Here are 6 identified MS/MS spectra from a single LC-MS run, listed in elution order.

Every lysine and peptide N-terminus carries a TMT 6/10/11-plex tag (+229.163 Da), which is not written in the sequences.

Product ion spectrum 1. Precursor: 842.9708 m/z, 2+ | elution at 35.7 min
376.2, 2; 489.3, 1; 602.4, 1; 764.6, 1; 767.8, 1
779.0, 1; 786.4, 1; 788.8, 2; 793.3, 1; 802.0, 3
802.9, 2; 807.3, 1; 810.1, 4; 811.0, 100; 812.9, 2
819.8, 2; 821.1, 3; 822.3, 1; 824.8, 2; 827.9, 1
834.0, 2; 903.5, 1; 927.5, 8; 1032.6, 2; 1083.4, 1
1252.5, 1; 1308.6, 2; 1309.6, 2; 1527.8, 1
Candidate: M(+15.99)FEETAELLK
Conf.: very likely, 90%
Theoretical neutral mass: 1683.9159 Da; Mass error: +6.6 ppm; Species: Homo sapiens; Residues whose order the peaks leave open: M1-E7
Annotation: 376.2 is y1 | 489.3 is y2 | 602.4 is y3 | 1083.4 is b7

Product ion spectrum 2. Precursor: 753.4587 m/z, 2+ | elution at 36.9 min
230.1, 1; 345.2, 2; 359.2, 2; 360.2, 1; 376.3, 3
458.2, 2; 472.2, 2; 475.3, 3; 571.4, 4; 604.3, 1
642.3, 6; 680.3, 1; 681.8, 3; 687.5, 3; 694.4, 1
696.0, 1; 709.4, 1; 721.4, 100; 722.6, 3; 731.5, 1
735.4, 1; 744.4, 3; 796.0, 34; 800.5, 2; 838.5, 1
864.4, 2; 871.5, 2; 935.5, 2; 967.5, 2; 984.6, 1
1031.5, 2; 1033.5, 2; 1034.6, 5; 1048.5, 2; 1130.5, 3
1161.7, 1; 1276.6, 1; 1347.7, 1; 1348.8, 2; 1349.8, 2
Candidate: DILALM(+15.99)EVK
Conf.: very likely, 90%
Theoretical neutral mass: 1504.8940 Da; Mass error: +5.8 ppm; Species: Homo sapiens; Residues whose order the peaks leave open: D1-L3, L5-M6
Annotation: 376.3 is y1 | 475.3 is y2 | 571.4 is b3 | 604.3 is y3 | 642.3 is b4 | 744.4 is precursor-H2O(2+) | 935.5 is y6 | 1130.5 is b8

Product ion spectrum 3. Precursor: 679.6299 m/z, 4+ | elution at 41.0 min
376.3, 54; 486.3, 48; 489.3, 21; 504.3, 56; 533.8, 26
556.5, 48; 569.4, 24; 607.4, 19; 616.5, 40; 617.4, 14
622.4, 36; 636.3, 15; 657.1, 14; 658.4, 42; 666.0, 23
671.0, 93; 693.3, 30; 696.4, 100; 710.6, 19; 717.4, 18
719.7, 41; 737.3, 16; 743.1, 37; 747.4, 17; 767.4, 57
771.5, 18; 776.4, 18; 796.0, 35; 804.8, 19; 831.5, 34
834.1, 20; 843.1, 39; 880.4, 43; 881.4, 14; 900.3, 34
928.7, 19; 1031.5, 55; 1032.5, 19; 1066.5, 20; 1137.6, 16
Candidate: M(+15.99)LGEALGNPQEVGPLLNTM(+15.99)IK
Conf.: near certain, 99%
Theoretical neutral mass: 2714.4753 Da; Mass error: +5.6 ppm; Species: Homo sapiens; Residues whose order the peaks leave open: M1-A5, P9-E11, P14-N17
Annotation: 376.3 is y1 | 489.3 is y2 | 616.5 is y9(2+) | 636.3 is y3 | 657.1 is y10-H2O(2+) | 658.4 is b4-H2O | 666.0 is y10(2+) | 693.3 is b11(2+) | 737.3 is y4 | 743.1 is b12(2+) | 747.4 is b5 | 771.5 is b13(2+) | 834.1 is y13-H2O(2+) | 843.1 is y13(2+) | 900.3 is y14(2+) | 928.7 is y15(2+) | 1031.5 is b8 | 1032.5 is b8+i

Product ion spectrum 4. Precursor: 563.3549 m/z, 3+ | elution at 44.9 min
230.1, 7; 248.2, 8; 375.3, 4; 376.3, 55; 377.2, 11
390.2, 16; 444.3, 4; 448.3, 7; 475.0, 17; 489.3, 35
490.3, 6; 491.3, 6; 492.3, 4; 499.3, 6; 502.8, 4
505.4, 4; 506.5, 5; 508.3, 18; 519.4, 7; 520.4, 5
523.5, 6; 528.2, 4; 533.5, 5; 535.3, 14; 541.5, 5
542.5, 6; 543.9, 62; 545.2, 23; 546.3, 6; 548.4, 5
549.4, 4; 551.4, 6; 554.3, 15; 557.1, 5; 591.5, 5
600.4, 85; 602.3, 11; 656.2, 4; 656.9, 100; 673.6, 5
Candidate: DIM(+15.99)TPLVALLK
Conf.: near certain, 99%
Theoretical neutral mass: 1687.0360 Da; Mass error: +4.1 ppm; Species: Homo sapiens; Residues whose order the peaks leave open: D1-M3, T4-V7
Annotation: 376.3 is y1 | 377.2 is y1+i | 489.3 is y2 | 490.3 is y2+i | 508.3 is b7(2+) | 535.3 is b8-H2O(2+) or b8-NH3(2+) | 542.5 is y8(2+) | 543.9 is b8(2+) | 600.4 is b9(2+) | 602.3 is y3 | 656.9 is b10(2+) | 673.6 is y4

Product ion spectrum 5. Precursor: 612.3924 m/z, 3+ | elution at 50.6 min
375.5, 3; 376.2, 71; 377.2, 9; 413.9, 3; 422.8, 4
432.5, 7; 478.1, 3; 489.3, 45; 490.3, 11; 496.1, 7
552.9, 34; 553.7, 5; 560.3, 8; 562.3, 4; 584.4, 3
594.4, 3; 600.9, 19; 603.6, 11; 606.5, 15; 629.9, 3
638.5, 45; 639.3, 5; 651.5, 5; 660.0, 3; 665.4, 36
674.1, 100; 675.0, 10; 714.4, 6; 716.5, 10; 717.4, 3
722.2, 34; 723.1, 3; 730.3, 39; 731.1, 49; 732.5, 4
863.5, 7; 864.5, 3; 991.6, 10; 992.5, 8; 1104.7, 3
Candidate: LLFLFQLNGALK
Conf.: near certain, 99%
Theoretical neutral mass: 1834.1486 Da; Mass error: +3.7 ppm; Species: Homo sapiens; Residues whose order the peaks leave open: L1-L4, N8-G9
Annotation: 376.2 is y1 | 377.2 is y1+i | 422.8 is y6(2+) | 489.3 is y2 | 490.3 is y2+i | 552.9 is b7(2+) | 600.9 is b8-H2O(2+) | 606.5 is precursor-H2O(3+) | 638.5 is b9(2+) | 674.1 is b10(2+) | 714.4 is y5-NH3 | 716.5 is b4 | 717.4 is b4+i | 730.3 is b11(2+) | 863.5 is b5 | 864.5 is b5+i | 991.6 is b6 | 1104.7 is b7

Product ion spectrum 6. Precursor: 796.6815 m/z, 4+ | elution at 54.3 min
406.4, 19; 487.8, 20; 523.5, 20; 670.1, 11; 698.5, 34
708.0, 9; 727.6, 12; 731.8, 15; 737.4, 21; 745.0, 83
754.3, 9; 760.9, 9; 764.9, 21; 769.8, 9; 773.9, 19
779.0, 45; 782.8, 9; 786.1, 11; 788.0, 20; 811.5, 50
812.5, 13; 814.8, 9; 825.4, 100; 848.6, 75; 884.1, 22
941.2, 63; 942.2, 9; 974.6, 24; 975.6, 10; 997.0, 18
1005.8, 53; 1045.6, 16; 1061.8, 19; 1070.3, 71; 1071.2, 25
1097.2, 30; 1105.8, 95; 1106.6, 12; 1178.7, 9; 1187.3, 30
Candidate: QILNLYAEENAIEDTIFYLGEALRR
Conf.: very likely, 90%
Theoretical neutral mass: 3182.6815 Da; Mass error: +4.8 ppm; Species: Homo sapiens; Residues whose order the peaks leave open: Q1-N4, I12-E13, T15-R25
Annotation: 523.5 is b7(2+) | 670.1 is y11(2+) | 698.5 is b4 | 727.6 is y12(2+) | 737.4 is y19(3+) | 811.5 is b5 | 812.5 is b5+i | 848.6 is y14(2+) | 884.1 is y15(2+) | 941.2 is y16(2+) | 974.6 is b6 | 975.6 is b6+i | 1005.8 is y17(2+) | 1045.6 is b7 | 1070.3 is y18(2+) | 1105.8 is y19(2+) | 1187.3 is y20(2+)

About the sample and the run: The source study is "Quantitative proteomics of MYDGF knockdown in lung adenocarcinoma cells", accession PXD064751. The sample analysed here came from Homo sapiens. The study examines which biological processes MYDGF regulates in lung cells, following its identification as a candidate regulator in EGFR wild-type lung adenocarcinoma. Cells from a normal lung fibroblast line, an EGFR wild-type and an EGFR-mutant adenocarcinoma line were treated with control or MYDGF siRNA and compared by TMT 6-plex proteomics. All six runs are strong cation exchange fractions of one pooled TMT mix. Protein in TEABC, TCEP reduction, MMTS alkylation, trypsin digestion, TMT 6-plex labelling and pooling; SCX fractionation then nano reversed-phase C18 LC-MS/MS on an Orbitrap Fusion Lumos. Proteolytic enzyme: trypsin. Instrument: Orbitrap Fusion Lumos (fragmentation by CID). Fragments were measured at unit resolution, so match them within 0.5 m/z.